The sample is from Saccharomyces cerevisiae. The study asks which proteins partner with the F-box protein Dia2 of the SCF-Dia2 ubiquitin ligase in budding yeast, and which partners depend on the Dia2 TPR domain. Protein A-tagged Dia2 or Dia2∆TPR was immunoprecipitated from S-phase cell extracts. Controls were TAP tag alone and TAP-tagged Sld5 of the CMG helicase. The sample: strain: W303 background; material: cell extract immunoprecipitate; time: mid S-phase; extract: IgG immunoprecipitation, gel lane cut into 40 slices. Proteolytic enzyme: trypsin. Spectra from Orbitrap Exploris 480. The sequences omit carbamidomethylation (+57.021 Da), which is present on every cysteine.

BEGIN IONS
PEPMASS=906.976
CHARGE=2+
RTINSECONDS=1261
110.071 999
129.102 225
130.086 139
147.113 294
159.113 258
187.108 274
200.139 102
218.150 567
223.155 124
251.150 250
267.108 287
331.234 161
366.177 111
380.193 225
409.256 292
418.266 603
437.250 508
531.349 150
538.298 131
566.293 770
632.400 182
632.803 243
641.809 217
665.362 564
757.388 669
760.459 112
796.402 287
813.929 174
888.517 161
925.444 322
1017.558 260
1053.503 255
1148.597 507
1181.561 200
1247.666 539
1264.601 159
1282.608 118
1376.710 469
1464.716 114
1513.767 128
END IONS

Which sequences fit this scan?
SVLHEVMEQQTISIAK
Probability correct: 0.99
Competing matches: none

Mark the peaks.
{"Imm-H": 110.071, "y1-H2O": 129.102, "y1-NH3": 130.086, "y1": 147.113, "a2": 159.113, "b2": 187.108, "y2-H2O": 200.139, "y2": 218.150, "internal LH-CO": 223.155, "internal LH": 251.150, "internal HE": 267.108, "y3": 331.234, "internal HEV": 366.177, "internal LHE": 380.193, "a4": 409.256, "y4": 418.266, "b4": 437.250, "y5": 531.349, "a5": 538.298, "b5": 566.293, "y6": 632.400, "b11-H2O^2+": 632.803, "b11^2+": 641.809, "b6": 665.362, "y13^2+": 757.388, "y7": 760.459, "b7": 796.402, "y14^2+": 813.929, "y8": 888.517, "b8": 925.444, "y9": 1017.558, "b9": 1053.503, "y10": 1148.597, "b10": 1181.561, "y11": 1247.666, "b11-H2O": 1264.601, "b11": 1282.608, "y12": 1376.710, "b13-H2O": 1464.716, "y13": 1513.767}

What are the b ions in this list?
b2, b4, b5, b6, b7, b8, b9, b10 and b11.